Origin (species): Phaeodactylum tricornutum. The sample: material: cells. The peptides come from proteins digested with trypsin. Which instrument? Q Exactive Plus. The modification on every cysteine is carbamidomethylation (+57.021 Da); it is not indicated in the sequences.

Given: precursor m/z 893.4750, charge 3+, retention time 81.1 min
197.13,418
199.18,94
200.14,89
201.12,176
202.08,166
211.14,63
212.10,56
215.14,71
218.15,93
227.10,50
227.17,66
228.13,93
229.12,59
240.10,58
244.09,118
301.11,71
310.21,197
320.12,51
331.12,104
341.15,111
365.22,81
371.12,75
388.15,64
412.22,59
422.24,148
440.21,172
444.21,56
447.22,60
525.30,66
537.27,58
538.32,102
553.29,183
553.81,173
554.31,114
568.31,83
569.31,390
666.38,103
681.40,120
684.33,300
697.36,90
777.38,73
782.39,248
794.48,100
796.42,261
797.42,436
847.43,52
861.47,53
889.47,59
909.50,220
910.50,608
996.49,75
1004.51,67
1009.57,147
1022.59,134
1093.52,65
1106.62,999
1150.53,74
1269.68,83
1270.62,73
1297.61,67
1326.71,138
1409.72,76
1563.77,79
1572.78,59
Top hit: DLKPENVLISNEGYPVIIDFGFAK
Confidence: almost certain, 99%
Mods: none | Molecular formula: C125H192N28O37 | Calculated mass: 2677.4003 Da | Explained intensity: 77% | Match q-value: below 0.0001 | Species: Phaeodactylum tricornutum | Observed mass: 2677.403 Da | Order not fixed by the main ion series: D1-L2, K3-N6, S10-E12, A23-K24
Matched peaks:
  197.13 internal PV
  199.18 internal LI-CO
  200.14 y2-H2O
  201.12 a2
  202.08 internal SN
  218.15 y2
  227.10 internal PE
  227.17 internal LI
  229.12 b2
  244.09 internal EN
  301.11 internal NEG
  310.21 internal PVI
  320.12 internal DFG
  331.12 internal SNE
  341.15 internal PEN
  365.22 y3
  388.15 internal SNEG
  422.24 y4
  440.21 internal PENV
  444.21 internal ISNE
  538.32 internal PVIID
  553.29 internal PENVL
  553.81 y10++
  569.31 y5
  666.38 internal PENVLI
  684.33 y6
  697.36 b6
  796.42 b7
  797.42 y7
  909.50 b8
  910.50 y8
  1009.57 y9
  1022.59 b9
  1106.62 y10
  1269.68 y11
  1326.71 y12
  1409.72 b13
  1572.78 b14